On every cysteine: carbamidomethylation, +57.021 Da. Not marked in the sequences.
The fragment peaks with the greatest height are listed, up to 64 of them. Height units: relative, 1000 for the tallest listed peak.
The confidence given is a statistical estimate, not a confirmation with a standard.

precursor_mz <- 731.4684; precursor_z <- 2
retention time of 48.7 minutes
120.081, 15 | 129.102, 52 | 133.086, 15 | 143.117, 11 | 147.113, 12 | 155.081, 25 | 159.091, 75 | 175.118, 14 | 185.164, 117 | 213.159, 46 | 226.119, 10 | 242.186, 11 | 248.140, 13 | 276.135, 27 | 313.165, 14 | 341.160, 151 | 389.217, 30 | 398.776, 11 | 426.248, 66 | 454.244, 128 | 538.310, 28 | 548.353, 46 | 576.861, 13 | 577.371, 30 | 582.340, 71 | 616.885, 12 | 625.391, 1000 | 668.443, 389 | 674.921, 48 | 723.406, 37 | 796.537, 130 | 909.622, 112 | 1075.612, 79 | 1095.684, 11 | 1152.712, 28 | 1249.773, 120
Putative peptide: LVPGWLKPIIIGR, probability 0.99
Mods: none; Elemental formula: C72H120N18O14; Theoretical neutral mass: 1460.9231 Da; Precursor error: -0.6 ppm; Explained intensity: 85%; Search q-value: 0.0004; Protein match: Isocitrate dehydrogenase [NADP] (NEZAVI_LOCUS13418, A0A9P0HN71); Residues whose order the peaks leave open: P8-G12
Explained peaks: 625.391 (y11²⁺), 668.443 (y6), 341.160 (internal PGW), 796.537 (y7), 454.244 (internal PGWL), 1249.773 (y11), 185.164 (a2), 909.622 (y8), 159.091 (imm. W), 582.340 (internal PGWLK), 674.921 (y12²⁺), 213.159 (b2), 548.353 (y9²⁺), 1152.712 (y10), 155.081 (internal PG), 175.118 (y1), 576.861 (y10²⁺), 242.186 (internal LK), 398.776 (y7²⁺)

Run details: Taxon: Nezara viridula. Experimental condition: material: salivary glands; sex and stage: mature female; extract: soluble protein extract, trypsin digest. Peptides were produced with trypsin as the protease. Instrument used: Q Exactive Plus.